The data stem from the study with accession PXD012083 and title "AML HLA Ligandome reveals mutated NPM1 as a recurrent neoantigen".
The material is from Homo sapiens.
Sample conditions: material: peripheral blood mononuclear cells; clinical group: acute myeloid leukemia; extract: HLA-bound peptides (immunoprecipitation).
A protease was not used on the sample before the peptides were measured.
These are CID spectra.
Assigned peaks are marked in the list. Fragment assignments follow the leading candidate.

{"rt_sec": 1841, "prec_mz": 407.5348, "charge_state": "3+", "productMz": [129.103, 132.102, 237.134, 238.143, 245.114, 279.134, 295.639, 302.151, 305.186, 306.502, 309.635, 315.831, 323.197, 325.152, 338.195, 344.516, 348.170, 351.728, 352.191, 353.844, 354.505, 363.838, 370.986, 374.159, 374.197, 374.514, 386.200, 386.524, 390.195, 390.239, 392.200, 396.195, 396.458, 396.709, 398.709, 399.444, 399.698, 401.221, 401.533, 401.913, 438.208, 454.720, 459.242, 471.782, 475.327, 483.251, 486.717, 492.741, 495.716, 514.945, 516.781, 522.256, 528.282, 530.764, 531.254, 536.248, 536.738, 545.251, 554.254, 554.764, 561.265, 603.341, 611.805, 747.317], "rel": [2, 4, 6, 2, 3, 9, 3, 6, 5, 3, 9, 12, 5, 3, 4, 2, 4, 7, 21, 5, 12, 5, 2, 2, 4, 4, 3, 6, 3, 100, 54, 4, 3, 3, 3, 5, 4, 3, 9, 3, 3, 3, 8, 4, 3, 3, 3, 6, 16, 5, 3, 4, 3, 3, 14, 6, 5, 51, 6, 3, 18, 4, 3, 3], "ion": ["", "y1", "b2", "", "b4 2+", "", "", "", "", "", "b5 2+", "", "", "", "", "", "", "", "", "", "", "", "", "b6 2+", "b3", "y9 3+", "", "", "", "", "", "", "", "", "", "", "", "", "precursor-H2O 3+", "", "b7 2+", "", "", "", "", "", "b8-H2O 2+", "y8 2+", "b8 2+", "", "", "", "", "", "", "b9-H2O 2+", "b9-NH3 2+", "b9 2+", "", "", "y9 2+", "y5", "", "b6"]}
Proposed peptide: VHHDEEKDVI, 99%
Calculated monoisotopic mass: 1219.5833 Da
Precursor mass error: -0.6 ppm
Bond coverage: 9 of 9
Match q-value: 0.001
From protein: NADPH oxidase 2 (CYBB, P04839)
Taxon: Homo sapiens
Measured neutral mass: 1219.583 Da